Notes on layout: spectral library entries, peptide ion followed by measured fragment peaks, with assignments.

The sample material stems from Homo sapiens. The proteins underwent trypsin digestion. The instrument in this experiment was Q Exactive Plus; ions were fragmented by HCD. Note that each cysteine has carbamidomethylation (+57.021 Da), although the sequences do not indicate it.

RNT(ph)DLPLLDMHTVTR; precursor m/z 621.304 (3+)
101.0719: 5
102.0554: 28
104.0532: 7 <immonium M>
106.0930: 4
110.0716: 74 <immonium H>
112.0872: 5 <immonium R-NH3>
119.3482: 4
120.0809: 80
122.9816: 4
129.1024: 21
133.0854: 5
142.0243: 4
147.1119: 6
155.0816: 5
167.0805: 5
171.1114: 5
173.1287: 7
175.1189: 43 <y1>
181.0608: 20
181.1897: 4
183.1492: 30
185.0556: 5
192.5436: 4
199.0709: 8
199.1801: 10
200.2365: 5
211.1444: 7
217.0819: 49
220.0903: 5
226.1187: 7
227.1753: 10
233.1643: 83
235.1189: 6
239.1126: 8
244.1412: 6
244.1664: 4
245.0770: 32
259.1411: 5 <y2-NH3>
261.1598: 19
269.1057: 10
280.1635: 6
295.6399: 5
298.1689: 27 <y5-H2O 2+>
307.1736: 26 <y5 2+>
322.1888: 5
340.1797: 6 <b6-H3PO4 2+>
354.1868: 8 <b3-H3PO4>
363.6878: 10 <y6-H2O 2+>
372.6927: 18 <y6 2+>
389.1697: 6 <b6 2+>
394.2132: 7
411.2386: 6
426.2457: 21
430.2098: 5 <y7 2+>
439.2553: 10 <int(DLPL)>
469.2192: 16 <b4-H3PO4>
476.2821: 47 <y4>
483.2667: 10
495.6105: 8
522.3083: 9
523.3190: 28
567.1901: 27 <b4>
582.2963: 24 <b5-H3PO4>
582.6407: 8
582.9736: 22
588.3369: 47
588.6410: 31 <prec-H3PO4 3+>
589.3273: 9
591.8181: 18 <y10 2+>
593.3358: 8
594.6456: 18
613.3423: 37 <y5>
623.3469: 31
636.8475: 8
648.3621: 6 <y11 2+>
652.2733: 5
679.3823: 19
680.2714: 55 <b5>
694.3877: 10
713.3930: 7
723.4029: 10
742.4101: 10
742.9006: 8
744.3775: 25 <y6>
751.4130: 100
769.9307: 11
792.4340: 18 <b7-H3PO4>
808.8969: 9
809.4276: 17
859.4035: 45 <y7>
860.3911: 7
884.7407: 5
890.4050: 19 <b7>
972.4967: 34 <y8>
1020.5403: 18 <b9-H3PO4>
1118.5126: 9 <b9>
1133.5914: 32
1151.5800: 6 <b10-H3PO4>
1548.7031: 6
P(correct): 99%

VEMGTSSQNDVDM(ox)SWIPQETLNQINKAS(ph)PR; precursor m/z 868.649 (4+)
101.0715: 5 <immonium Q>
102.0556: 4 <immonium E>
104.0533: 4 <immonium M>
110.0718: 4
115.0869: 6
120.0809: 3
129.1025: 5
130.0652: 18
132.0809: 8
136.0758: 3
159.0917: 63 <immonium W>
175.1190: 9 <y1>
182.0446: 5
183.1491: 3
198.1239: 7 <int(PQ-CO)>
199.0715: 3
201.1236: 20 <a2>
211.0868: 3 <y3-H2O 2+>
215.1029: 3 <int(DV)>
226.1186: 24 <int(PQ)>
228.1138: 3
229.1182: 30 <b2>
230.0774: 3 <int(ND)>
246.1244: 5 <int(SW-CO)>
255.1484: 4 <y2-NH3>
258.1098: 3 <int(QE)>
263.0694: 12 <int(DM(ox))>
272.1069: 3 <int(MGT-H2O)>
272.1718: 74 <y2>
274.1182: 10 <int(SW)>
290.1166: 3 <int(MGT)>
332.0915: 6 <int(DM(ox)S-H2O)>
341.1931: 5 <y3-H3PO4>
350.1004: 3 <int(DM(ox)S)>
355.1612: 15 <int(PQE)>
360.1584: 3 <b3>
362.1383: 3 <int(VDM(ox))>
401.1502: 3
412.2298: 10 <y4-H3PO4>
417.1799: 3 <b4>
421.1556: 6 <y3-H2O>
438.1995: 4
439.1689: 5 <y3>
445.1687: 3 <int(SQND)>
456.2086: 7 <int(PQET)>
500.2177: 4 <b5-H2O>
501.2776: 3
510.2058: 4 <y4>
518.1693: 3
518.2298: 3 <b5>
526.6187: 7
532.2020: 3
540.3268: 4 <y5-H3PO4>
551.2880: 4
553.6033: 3
559.2769: 13 <y14 3+>
569.3072: 3
587.2520: 3 <b6-H2O>
612.3477: 3 <y11-H3PO4 2+>
654.3671: 10 <y6-H3PO4>
676.8670: 8 <y12-H3PO4 2+>
683.3414: 3
725.8525: 5 <y12 2+>
731.8892: 4
732.3909: 4
740.8971: 5 <y13-H3PO4 2+>
752.3413: 6 <y6>
767.4528: 5 <y7-H3PO4>
771.9044: 8
780.4207: 5
780.9114: 14
789.4234: 100 <y14-H3PO4 2+>
798.4280: 5
811.3882: 4
819.3743: 5
820.3549: 3 <b8>
820.8975: 3
829.8962: 4 <y14-NH3 2+>
830.4081: 4
838.4117: 50 <y14 2+>
845.9641: 15 <y15-H3PO4 2+>
865.4346: 4 <y7>
894.9516: 10 <y15 2+>
895.4650: 6
982.5151: 3 <y17-H3PO4 2+>
1009.5568: 8 <y9-H3PO4>
1010.5477: 3
1038.5649: 7
1049.4160: 5 <b10>
1107.5284: 4 <y9>
1122.6312: 3 <y10-H3PO4>
1148.4786: 4 <b11>
1220.6317: 3
1223.6715: 4 <y11-H3PO4>
1263.5100: 4 <b12>
1306.6774: 10
1352.7311: 5 <y12-H3PO4>
1479.5876: 3 <b14-H2O>
1577.8357: 5 <y14-H3PO4>
1675.8309: 4 <y14>
P(correct): 99%

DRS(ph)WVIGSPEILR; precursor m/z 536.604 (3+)
100.0532: 2
106.7524: 2
110.0719: 2
112.0875: 2 <immonium R-NH3>
112.6988: 2
116.0707: 4
120.0809: 40
127.0865: 3
129.1024: 3
130.0652: 2
136.0763: 2
141.2311: 2
155.0816: 7
158.0917: 6 <y1-NH3>
167.0556: 4
175.1189: 44 <y1>
181.0609: 19
199.0522: 2
199.0560: 2
199.0712: 77
201.0753: 19
219.1120: 2
219.4258: 2
227.0661: 100
227.1018: 4
239.0954: 2
239.1514: 2
245.0762: 3
250.1250: 2
263.1299: 2
264.1082: 2
269.1234: 3
274.5855: 2
277.1165: 2
278.1224: 3
287.1342: 2
299.0612: 24
299.6590: 2
305.1625: 2
314.1939: 12 <y5 2+>
328.1291: 7
329.1311: 10
341.1541: 2 <b3-H3PO4>
344.9781: 2
346.1389: 2
348.1413: 2
359.0282: 2
375.1374: 7
385.9817: 2
393.1493: 2
401.2862: 7 <y3>
415.0363: 3
451.2294: 10
452.2325: 14
473.1525: 2
489.1599: 2
490.1603: 4
527.2332: 9 <b4-H3PO4>
528.2447: 2
530.3298: 3 <y4>
553.1451: 2
562.2596: 2
563.2625: 10
580.2703: 10
581.2780: 19
582.2780: 24
626.2993: 4 <b5-H3PO4>
627.3834: 14 <y5>
680.2886: 3
695.2976: 3
696.3003: 25
697.3030: 37
724.2818: 8 <b5>
742.2256: 2
753.4239: 2 <y7-H2O>
771.4348: 12 <y7>
837.3531: 3
843.3661: 3
844.3736: 14
845.3735: 23
884.5211: 3 <y8>
P(correct): 99%

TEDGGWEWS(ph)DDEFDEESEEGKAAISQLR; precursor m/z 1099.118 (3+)
101.0715: 9 <immonium Q>
102.0555: 20 <immonium E>
120.0812: 22 <immonium F>
129.1026: 33
130.0654: 62
136.0760: 33
138.0549: 12
140.0711: 14
159.0918: 100 <immonium W>
168.0657: 11
175.1193: 58 <y1>
185.0920: 15
186.1235: 11 <int(GK)>
187.0867: 12
199.0712: 12 <int(ES-H2O)>
203.1026: 49 <a2>
213.0873: 22 <b2-H2O>
216.0988: 10 <int(SQ)>
217.0818: 12 <int(ES)>
226.1181: 23
227.1022: 12
230.0771: 9 <int(DGG)>
231.0975: 44 <b2>
241.0810: 10
245.0773: 25 <int(ED)>
249.1602: 13
259.0900: 14
272.1725: 15
288.2034: 14 <y2>
301.1299: 10 <int(GGW)>
304.1622: 21
313.1140: 10
316.1313: 17 <int(WE)>
328.1118: 14 <b3-H2O>
346.1303: 21 <b3>
346.1729: 24
355.1615: 15
388.1617: 13
416.1559: 17 <int(DGGW)>
416.2622: 15 <y3>
424.1469: 12
430.1721: 12 <int(GGWE)>
442.1566: 28 <b5-H2O>
484.2002: 12
499.1837: 16
503.2949: 77 <y4>
517.2019: 11
527.1896: 15
530.2579: 76
545.1992: 19
616.3767: 36 <y5>
618.2509: 22 <a6>
628.2354: 25 <b6-H2O>
644.8464: 22 <y12 2+>
646.2441: 20 <b6>
659.3008: 30
687.4144: 63 <y6>
709.3660: 21 <y13 2+>
757.2775: 19 <b7-H2O>
758.4521: 82 <y7>
764.8804: 11 <y14-H2O 2+>
773.8885: 27 <y14 2+>
775.2869: 21 <b7>
788.3403: 33
831.4077: 22 <y15 2+>
886.5551: 13 <y8>
887.4112: 21
904.9381: 28 <y16 2+>
905.4214: 10
912.0904: 11
912.4404: 15
913.8820: 27
943.5707: 48 <y9>
944.5614: 11
969.4680: 18 <y17 2+>
969.9551: 13
1016.4608: 13
1026.9719: 21 <y18 2+>
1049.9640: 15
1072.6189: 29 <y10>
1073.5944: 10
1084.4751: 11 <y19 2+>
1110.4905: 14
1119.0011: 44 <y20-H3PO4 2+>
1132.9929: 14
1147.4999: 12
1148.0190: 14
1201.6740: 14
1203.0300: 14
1203.5117: 22
1212.0403: 81 <y21-H3PO4 2+>
1267.5634: 19
1268.0360: 22
1276.5776: 19
1277.0596: 27
1288.6897: 33 <y12>
1332.6622: 10
1398.5941: 9
1417.7269: 18 <y13>
1546.7502: 16
P(correct): 99%

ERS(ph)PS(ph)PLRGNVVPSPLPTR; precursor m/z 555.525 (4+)
102.0554: 3 <a1>
104.0529: 2
110.0716: 11
117.1023: 8
120.0809: 8
129.1022: 16
130.0652: 2
130.0862: 3
147.1125: 7
157.0968: 21 <int(PS-CO)>
167.0808: 8 <int(PS-H2O)>
175.1190: 13 <y1>
181.0598: 3
182.0440: 2
183.1492: 15 <int(PL-CO)>
185.0919: 19 <int(PS)>
187.1138: 2 <y3 2+>
199.1079: 3 <int(PT)>
201.1226: 7
211.1069: 3
211.1442: 6 <int(PL)>
217.0818: 6
227.1033: 2
228.1345: 7
229.1179: 3
260.1963: 7
261.6628: 2
263.0687: 2
268.1395: 4 <b2-H2O>
269.1239: 3 <b2-NH3>
286.1510: 8 <b2>
292.1816: 23 <y5 2+>
301.1094: 2
313.1870: 2 <int(NVV)>
337.1615: 10
355.1716: 14 <b3-H3PO4>
356.1947: 14 <y3-NH3>
373.2192: 42 <y3>
384.2242: 12 <y7 2+>
392.2158: 2
398.1905: 2
403.8682: 3
404.2016: 3
409.8722: 3
427.2423: 2 <int(RGNV)>
435.1378: 6 <b3-H2O>
442.2750: 6
453.1457: 7 <b3>
486.3020: 8 <y4>
491.2815: 3
498.2402: 2
503.2306: 2
520.7714: 6
521.2639: 2
529.7767: 8
533.2176: 13 <b8-H2O 2+>
538.3094: 5 <int(PLRGN)>
538.7880: 7
547.8068: 2
565.3192: 12
569.7610: 32
574.3203: 4
578.7639: 27 <b10-H3PO4 2+>
579.3192: 6
579.8131: 3
583.3558: 56 <y5>
596.7952: 2
601.2132: 13
601.3068: 2
604.7495: 6
605.2994: 27
609.3818: 3
614.3046: 25
618.7483: 57 <b10-H2O 2+>
619.2424: 17 <b10-NH3 2+>
619.2904: 20
627.7499: 15 <b10 2+>
628.3074: 25
628.8185: 3
629.3467: 6
637.3780: 7 <int(PLRGNV)>
654.2874: 19
663.2889: 6
663.8167: 4
668.2838: 21 <b11-H2O 2+>
669.3108: 3
669.8303: 3
670.3878: 13 <y6>
677.2877: 9 <b11 2+>
677.8202: 8
680.3735: 13
717.8157: 2 <b12-H2O 2+>
726.8176: 3 <b12 2+>
736.4420: 2
737.4385: 2
749.4305: 17 <y7-H2O>
767.4403: 100 <y7>
901.4304: 2
902.5196: 2
1474.2943: 2
P(correct): 99%

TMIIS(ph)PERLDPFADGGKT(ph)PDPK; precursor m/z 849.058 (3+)
101.0716: 4
102.0555: 6 <immonium E>
110.0716: 7
115.0870: 3
120.0810: 14 <immonium F>
129.1024: 27 <y1-H2O>
130.0655: 3
130.0864: 4 <y1-NH3>
136.0757: 6
147.1129: 13 <y1>
155.0811: 4
157.0973: 22
167.0819: 3
169.1334: 2
173.1290: 4
175.1192: 5
183.1494: 4
185.0922: 3 <int(DP-CO)>
186.1232: 2 <int(GK)>
197.1287: 3
199.0714: 2
199.1079: 3 <int(PE-CO)>
199.1800: 4
201.1229: 5
205.1005: 31 <a2>
213.0870: 3 <int(DP)>
217.1349: 5 <int(PF-CO)>
226.1185: 3
226.1550: 13 <y2-H2O>
227.1024: 5 <int(PE)>
228.1346: 2
233.0954: 42 <b2>
241.0815: 2
244.0923: 4 <int(ADG)>
244.1656: 100 <y2>
245.1290: 4 <int(PF)>
272.1719: 4
296.1236: 5
326.1789: 2
346.1794: 13 <b3>
415.2011: 3
431.1952: 2 <y8-H2O 2+>
438.2346: 3 <y4-H2O>
456.2456: 13 <y4>
539.2842: 13 <y5-H3PO4>
606.3062: 3 <y12-H3PO4 2+>
611.3164: 5 <int(PERLD)>
636.2383: 4
655.2926: 5 <y12 2+>
673.3240: 4
680.3318: 3
751.2659: 2
751.4319: 3
756.3646: 4
771.4079: 3
778.3203: 3
781.4157: 3 <y8-H3PO4>
793.4207: 7
831.4263: 2
832.4021: 3
838.8729: 3
863.4233: 2
864.3729: 3
879.3992: 5 <y8>
880.9255: 3
896.4391: 3 <y9-H3PO4>
906.4908: 6
911.4598: 4 <y17-H3PO4 2+>
929.9176: 3
937.4675: 2
938.4729: 3
945.9651: 5
947.4921: 6
947.9778: 4
960.4525: 3 <y17 2+>
967.4741: 3
968.4521: 5
969.4357: 2
986.4658: 5
987.4534: 2
988.9105: 2
994.4160: 4 <y9>
995.4520: 4
1002.5145: 7
1004.4741: 3
1051.4912: 2
1051.9991: 4
1053.5166: 8
1059.0601: 5
1059.5477: 5
1065.4636: 3 <y10>
1066.4263: 5
1102.5116: 5 <b20-H3PO4 2+>
1108.0421: 3 <y20-H3PO4 2+>
1126.5503: 3
1138.5950: 12 <b10-H3PO4>
1211.5920: 3
1236.5742: 8 <b10>
1237.5596: 3
1309.5831: 3 <y12>
P(correct): 99%